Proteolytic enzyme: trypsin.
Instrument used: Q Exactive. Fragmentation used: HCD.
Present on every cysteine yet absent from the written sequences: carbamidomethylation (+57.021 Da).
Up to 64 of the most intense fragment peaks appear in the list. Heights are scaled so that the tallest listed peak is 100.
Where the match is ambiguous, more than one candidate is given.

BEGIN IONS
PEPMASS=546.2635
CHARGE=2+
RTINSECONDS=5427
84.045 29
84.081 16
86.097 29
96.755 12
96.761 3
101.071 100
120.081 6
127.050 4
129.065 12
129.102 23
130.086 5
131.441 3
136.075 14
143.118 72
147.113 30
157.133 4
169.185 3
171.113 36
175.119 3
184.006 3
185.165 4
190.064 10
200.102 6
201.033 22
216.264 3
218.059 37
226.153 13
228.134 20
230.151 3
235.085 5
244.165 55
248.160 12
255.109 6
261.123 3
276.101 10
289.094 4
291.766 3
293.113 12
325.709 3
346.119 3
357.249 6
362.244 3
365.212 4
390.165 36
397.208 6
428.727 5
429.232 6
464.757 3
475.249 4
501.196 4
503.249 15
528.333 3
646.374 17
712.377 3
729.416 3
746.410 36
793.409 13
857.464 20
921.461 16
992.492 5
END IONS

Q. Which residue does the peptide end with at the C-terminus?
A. Residue: lysine (K).

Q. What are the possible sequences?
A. GCQPYEIPK
Probability: 99%

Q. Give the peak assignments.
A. imm. Q 101.07, y2 244.17, b2 218.06, y6 746.41, int. PYE 390.17, y1 147.11, imm. E-H2O 84.05, imm. L/I 86.10, y1-H2O 129.10, imm. K-NH3 84.08, int. PYEI 503.25, imm. Y 136.08, y2-H2O 226.15, a2 190.06, y3 357.25, y1-NH3 130.09, y7-H2O^2 428.73, b3 346.12

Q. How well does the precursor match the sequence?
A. Compared with the calculated m/z (546.2631), the error amounts to +0.7 ppm.